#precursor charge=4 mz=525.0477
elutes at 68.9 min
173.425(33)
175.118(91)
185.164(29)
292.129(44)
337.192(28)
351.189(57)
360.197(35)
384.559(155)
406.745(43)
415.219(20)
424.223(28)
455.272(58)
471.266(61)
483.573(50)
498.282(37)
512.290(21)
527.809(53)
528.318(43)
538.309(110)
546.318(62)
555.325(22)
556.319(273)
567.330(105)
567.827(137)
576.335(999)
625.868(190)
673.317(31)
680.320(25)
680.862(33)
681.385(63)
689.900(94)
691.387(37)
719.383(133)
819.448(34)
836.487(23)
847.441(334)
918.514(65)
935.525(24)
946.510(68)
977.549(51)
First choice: RIGGATYQVPIEVRPERR
Certainty: 0.99
Modified residues: none
Elemental formula: C91H153N31O26
Precursor mass error: +0.7 ppm
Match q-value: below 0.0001
Observed mass: 2096.162 Da
Fragment annotation: y1 = 175.118, int(YQ) = 292.129, b7-H2O++ = 351.189, b7++ = 360.197, y9+++ = 384.559, y6++ = 406.745, b8-H2O++ = 415.219, b8++ = 424.223, b5 = 455.272, y7++ = 471.266, y8++ = 527.809, b6-H2O = 538.309, b6 = 556.319, y9-H2O++ = 567.330, y9-NH3++ = 567.827, y9++ = 576.335, y10++ = 625.868, y11-NH3++ = 681.385, y11++ = 689.900, a7 = 691.387, b7 = 719.383, a8 = 819.448, b8 = 847.441, a9 = 918.514, b9 = 946.510

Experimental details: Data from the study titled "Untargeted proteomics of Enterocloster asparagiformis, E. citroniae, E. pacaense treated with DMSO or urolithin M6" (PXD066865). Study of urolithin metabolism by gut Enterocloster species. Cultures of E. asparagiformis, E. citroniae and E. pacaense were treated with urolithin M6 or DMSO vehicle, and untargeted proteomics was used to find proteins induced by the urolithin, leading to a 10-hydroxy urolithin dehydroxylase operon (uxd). Recorded for this sample: material: cell lysate; treatment: vehicle (DMSO); time: 4 h. Proteolysis was carried out with trypsin. Instrument | Orbitrap Fusion.